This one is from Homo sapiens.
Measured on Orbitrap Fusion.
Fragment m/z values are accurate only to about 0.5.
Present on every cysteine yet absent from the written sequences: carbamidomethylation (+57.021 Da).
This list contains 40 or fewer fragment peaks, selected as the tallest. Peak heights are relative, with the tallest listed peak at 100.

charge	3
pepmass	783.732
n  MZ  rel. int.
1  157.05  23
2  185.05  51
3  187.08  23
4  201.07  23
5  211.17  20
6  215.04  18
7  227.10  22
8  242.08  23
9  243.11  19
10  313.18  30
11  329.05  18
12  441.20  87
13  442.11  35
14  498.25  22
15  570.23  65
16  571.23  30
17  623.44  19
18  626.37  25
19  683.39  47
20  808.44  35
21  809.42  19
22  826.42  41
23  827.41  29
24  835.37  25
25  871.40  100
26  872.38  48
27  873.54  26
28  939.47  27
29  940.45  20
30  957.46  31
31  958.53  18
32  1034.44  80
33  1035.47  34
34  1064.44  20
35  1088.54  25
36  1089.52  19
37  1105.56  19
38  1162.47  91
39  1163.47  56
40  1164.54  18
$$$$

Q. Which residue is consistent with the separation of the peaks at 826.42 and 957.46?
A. The two peaks differ by 131.04; this matches methionine (M), residue mass 131.04.

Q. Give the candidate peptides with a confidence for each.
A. LAIQEALSMMVGAYSTLEGAQR(+10)
Match probability: 0.99

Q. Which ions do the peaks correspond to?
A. {"871.40": "y8", "1162.47": "y11", "441.20": "y4", "1034.44": "y9", "570.23": "y5", "1163.47": "y11 isotope", "185.05": "y1 or b2", "872.38": "y8 isotope", "683.39": "y6", "826.42": "b8", "442.11": "y4 isotope", "808.44": "b8-18", "1035.47": "y9 isotope", "957.46": "b9", "313.18": "y2", "571.23": "y5 isotope", "939.47": "b9-18", "626.37": "b6", "1088.54": "b10", "157.05": "a2 or y2^2+", "1105.56": "y10", "1089.52": "b10 isotope", "958.53": "b9 isotope"}

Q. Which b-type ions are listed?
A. b6, b8, b9 and b10.

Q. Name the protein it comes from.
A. Proteasome adapter and scaffold protein ECM29 (ECPAS, Q5VYK3), residues 457 to 478.

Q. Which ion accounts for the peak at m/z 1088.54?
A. m/z 1088.54 is assigned as b10, that is, the first 10 residues (LAIQEALSMM), charge 1+.

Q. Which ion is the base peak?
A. Peak m/z 871.40 -> y8: the last 8 residues (STLEGAQR), charge 1+.